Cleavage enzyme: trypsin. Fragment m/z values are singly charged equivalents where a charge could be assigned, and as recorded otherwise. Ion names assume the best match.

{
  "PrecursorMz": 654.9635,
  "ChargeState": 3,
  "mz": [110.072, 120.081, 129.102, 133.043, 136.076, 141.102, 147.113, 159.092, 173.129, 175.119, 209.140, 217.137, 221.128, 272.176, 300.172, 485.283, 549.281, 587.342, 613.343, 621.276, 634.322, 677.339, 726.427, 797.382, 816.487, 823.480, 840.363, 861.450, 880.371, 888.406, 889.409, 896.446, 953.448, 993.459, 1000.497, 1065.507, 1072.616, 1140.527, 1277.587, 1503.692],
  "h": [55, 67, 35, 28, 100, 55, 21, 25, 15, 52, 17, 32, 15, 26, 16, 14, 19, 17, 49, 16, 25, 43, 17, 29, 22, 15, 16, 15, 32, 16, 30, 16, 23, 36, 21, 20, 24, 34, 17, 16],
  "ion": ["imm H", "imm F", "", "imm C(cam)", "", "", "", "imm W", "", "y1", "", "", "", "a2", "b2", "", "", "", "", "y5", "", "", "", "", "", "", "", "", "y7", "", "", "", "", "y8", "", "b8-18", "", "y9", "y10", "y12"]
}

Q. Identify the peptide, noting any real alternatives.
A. IWC[Carbamidomethyl]PEHFIC[Carbamidomethyl]VNATC[Carbamidomethyl]R (confidence 0.99)